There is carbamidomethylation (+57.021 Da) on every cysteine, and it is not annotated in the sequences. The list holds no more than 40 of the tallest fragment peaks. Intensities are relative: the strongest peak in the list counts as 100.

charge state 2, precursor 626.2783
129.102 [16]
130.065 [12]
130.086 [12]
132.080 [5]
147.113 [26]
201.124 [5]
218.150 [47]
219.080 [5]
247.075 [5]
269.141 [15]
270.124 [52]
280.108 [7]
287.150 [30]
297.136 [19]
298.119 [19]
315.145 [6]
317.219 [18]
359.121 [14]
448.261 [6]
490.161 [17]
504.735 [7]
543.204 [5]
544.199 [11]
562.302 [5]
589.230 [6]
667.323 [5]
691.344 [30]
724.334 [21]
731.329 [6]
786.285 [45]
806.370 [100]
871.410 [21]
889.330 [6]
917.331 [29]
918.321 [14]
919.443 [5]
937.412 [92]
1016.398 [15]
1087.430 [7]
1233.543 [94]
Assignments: y1+ = 147.11 | y2+ = 218.15 | y3+ = 317.22 | y4+ = 448.26 | y5+ = 562.30 | y6+ = 691.34 | y7+ = 806.37 | y8+ = 937.41 | b2+ = 315.15 | y1-H2O+ = 129.10 | y1-NH3+ = 130.09 | y2-NH3+ = 201.12 | b2-H2O+ = 297.14 | b2-NH3+ = 298.12 | b4-H2O+ = 543.20 | b6-H2O+ = 786.29 | b7-H2O+ = 917.33 | b7-NH3+ = 918.32 | b8-H2O+ = 1016.40 | b9-H2O+ = 1087.43 | a2+ = 287.15 | int. MD-CO = 219.08 | int. MD = 247.08 | int. DEN = 359.12 | int. MDEN = 490.16
Hits:
* QWMDENMVAK (confidence 99%)
Formula: C53H82N14O17S2 | Calculated monoisotopic mass: 1250.5424 Da | Share of listed intensity explained: 68% | Cleavages seen: 8 of 9 | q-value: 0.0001 | Observed mass: 1250.542 Da | Stretches of unproven order: Q1-W2

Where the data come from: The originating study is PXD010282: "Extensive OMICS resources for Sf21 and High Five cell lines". The study's record names Spodoptera frugiperda and Trichoplusia ni. Recorded for this sample: strain: High Five; material: cells; extract: tryptic peptides, high pH reversed-phase prefractionated; method: MaxQuant Andromeda peak list, HCD FTMS. Proteolytic enzyme: trypsin. Charge deconvolution was applied to those fragments whose charge was readable.